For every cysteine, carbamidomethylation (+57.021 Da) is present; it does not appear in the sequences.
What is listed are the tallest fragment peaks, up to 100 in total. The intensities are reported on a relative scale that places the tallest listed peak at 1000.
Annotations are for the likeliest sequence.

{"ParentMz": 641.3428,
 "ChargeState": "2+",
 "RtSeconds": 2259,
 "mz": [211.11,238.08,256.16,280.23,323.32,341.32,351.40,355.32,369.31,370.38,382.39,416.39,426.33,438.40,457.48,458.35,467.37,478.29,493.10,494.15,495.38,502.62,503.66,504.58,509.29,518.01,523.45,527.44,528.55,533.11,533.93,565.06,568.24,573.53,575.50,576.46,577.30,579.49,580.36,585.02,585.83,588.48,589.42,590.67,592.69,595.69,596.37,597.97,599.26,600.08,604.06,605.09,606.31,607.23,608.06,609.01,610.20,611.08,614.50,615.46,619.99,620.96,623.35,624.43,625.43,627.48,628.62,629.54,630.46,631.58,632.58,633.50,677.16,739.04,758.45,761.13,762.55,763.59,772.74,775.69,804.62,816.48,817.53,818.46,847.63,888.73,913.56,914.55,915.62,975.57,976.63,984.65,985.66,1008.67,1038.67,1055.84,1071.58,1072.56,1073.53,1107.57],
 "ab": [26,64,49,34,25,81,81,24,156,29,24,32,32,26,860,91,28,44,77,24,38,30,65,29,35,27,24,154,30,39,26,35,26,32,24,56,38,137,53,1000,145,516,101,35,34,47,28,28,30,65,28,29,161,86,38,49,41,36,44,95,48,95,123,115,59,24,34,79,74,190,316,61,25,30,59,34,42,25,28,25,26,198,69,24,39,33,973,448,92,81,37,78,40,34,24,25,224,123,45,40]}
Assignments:
b(2) 211.11
b(3)-H2O 280.23
a(4) 341.32
b(4)-H2O or y(7)-H2O++ 351.40
b(4) 369.31
b(4) 13C 370.38
a(5) 438.40
y(9)++ 457.48
y(4) 478.29
y(11)-H2O++ 527.44
y(12)++ 585.02
precursor-H2O++ 632.58
b(9) 804.62
y(8) 816.48
y(8) 13C 817.53
y(9) 913.56
y(9) 13C 914.55
y(10) 984.65
y(10) 13C 985.66
y(11) 1071.58
y(11) 13C 1072.56
b(12) 1107.57
Best hit: IPSAPPAGLSSER
Estimated probability: 99%
PTMs: none
Monoisotopic mass: 1280.6725 Da
Bonds covered: 7 of 12
Protein: Guanine nucleotide exchange protein SMCR8 (Smcr8, Q3UMB5)
Species: Mus musculus
Measured neutral mass: 1280.671 Da

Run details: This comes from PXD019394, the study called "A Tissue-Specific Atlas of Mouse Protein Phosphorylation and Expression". Source species: Mus musculus. Sample conditions: run type: fraction series; material: brain; extract: whole proteome, in-gel tryptic digest; fraction: 4. The proteins underwent trypsin digestion. Measured on LTQ Orbitrap (CID). MS2 resolution: low (0.5 m/z tolerance).